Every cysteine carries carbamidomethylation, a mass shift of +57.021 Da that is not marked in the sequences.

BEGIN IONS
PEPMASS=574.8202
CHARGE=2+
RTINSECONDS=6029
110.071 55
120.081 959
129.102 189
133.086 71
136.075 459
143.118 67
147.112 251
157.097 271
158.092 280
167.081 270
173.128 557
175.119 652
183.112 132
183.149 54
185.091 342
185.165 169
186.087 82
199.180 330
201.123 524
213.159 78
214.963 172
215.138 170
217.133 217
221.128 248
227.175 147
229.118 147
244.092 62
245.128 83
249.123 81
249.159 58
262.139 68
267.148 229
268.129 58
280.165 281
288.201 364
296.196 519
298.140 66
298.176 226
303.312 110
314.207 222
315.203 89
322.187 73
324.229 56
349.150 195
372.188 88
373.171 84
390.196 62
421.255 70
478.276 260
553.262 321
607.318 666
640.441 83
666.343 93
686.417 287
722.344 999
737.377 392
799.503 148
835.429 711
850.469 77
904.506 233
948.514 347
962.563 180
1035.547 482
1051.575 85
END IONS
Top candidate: LSLLDEGVFR (very strong)
Calculated mass: 1147.6237 Da | Cleavages seen: 9 of 9 | Taxon: Stylophora pistillata | Measured neutral mass: 1147.626 Da | Order not shown by the fragments: none
Identified fragments: 175.12 y1; 322.19 y2; 421.26 y3; 478.28 y4; 607.32 y5; 722.34 y6; 835.43 y7; 948.51 y8; 1035.55 y9; 201.12 b2; 314.21 b3; 158.09 y1-NH3; 183.11 b2-H2O; 296.20 b3-H2O; 173.13 a2; 129.10 internal GV-CO; 157.10 internal GV; 199.18 internal LL-CO; 227.18 internal LL; 229.12 internal LD; 120.08 immonium F

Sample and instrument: The peptides come from proteins digested with trypsin. Analysis was carried out on Q Exactive HF.